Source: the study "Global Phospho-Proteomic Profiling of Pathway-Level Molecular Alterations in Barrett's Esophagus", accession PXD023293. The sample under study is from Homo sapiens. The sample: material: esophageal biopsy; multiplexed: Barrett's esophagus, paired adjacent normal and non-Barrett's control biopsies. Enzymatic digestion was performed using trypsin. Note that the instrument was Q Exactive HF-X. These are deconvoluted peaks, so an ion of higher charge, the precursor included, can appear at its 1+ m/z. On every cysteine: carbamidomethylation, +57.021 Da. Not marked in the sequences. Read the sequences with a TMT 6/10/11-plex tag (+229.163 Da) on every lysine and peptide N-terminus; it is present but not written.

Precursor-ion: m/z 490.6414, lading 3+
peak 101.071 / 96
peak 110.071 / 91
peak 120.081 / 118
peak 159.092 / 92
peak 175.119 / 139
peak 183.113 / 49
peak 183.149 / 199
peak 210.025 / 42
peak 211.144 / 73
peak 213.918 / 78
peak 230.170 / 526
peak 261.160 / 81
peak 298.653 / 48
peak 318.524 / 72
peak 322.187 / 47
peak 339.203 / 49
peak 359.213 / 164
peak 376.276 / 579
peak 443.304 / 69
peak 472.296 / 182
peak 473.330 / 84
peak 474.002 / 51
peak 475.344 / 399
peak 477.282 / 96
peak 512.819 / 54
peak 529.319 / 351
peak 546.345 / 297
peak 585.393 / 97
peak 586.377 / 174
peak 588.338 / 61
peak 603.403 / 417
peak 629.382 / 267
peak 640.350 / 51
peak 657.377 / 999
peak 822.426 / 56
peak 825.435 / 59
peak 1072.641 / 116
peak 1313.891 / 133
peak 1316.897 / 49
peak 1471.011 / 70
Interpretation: ELGQPLQVK
Posterior probability: 99%
Calculated mass: 1468.9019 Da; Precursor error: +0.3 ppm; Explained intensity: 69%; Bonds covered: 7 of 8; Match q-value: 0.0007; Protein: Potassium-transporting ATPase subunit beta (ATP4B, P51164); Position in protein: 209-217; Organism: Homo sapiens; Precursor neutral mass: 1468.902 Da; Order not fixed by the main ion series: P5-L6
Fragment assignments: 101.071 (imm. Q); 183.149 (int PL-CO); 211.144 (int PL); 230.170 (whole tag); 339.203 (int QPL); 359.213 (b1); 376.276 (y1); 472.296 (b2); 475.344 (y2); 529.319 (b3); 585.393 (y3-H2O); 586.377 (y3-NH3); 603.403 (y3); 629.382 (a4); 640.350 (b4-NH3); 657.377 (b4)